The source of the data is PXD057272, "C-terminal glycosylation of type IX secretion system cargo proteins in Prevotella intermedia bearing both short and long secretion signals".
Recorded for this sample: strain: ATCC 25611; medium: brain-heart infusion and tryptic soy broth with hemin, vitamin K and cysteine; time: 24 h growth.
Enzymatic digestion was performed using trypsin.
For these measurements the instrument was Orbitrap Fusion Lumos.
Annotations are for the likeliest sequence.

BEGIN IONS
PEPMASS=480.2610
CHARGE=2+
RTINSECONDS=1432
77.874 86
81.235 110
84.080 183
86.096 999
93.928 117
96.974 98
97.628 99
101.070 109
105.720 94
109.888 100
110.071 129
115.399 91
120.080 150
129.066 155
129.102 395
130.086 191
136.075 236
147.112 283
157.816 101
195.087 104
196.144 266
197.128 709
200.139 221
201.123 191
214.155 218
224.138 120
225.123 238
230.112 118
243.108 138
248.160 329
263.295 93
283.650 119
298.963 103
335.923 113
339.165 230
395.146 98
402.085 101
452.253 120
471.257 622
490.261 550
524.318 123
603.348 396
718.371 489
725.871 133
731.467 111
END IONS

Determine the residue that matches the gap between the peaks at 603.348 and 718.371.
The gap is 115.023, which matches aspartate (D), residue mass 115.027.

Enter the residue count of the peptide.
8 residues long.

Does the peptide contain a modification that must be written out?
No, none to report.

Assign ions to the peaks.
86.10	imm(L/I)
471.26	prec-H2O 2+
490.26	y4
718.37	y6
603.35	y5
129.10	y1-H2O
248.16	y2
147.11	y1
225.12	b2-NH3
339.17	b3-H2O
214.16	a2
130.09	y1-NH3
84.08	imm(K-NH3)
243.11	NQ internal
452.25	b4-H2O
224.14	b2-H2O
230.11	QT internal
101.07	a1

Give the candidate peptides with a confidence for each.
QLDLNQTK
Conf.: 99%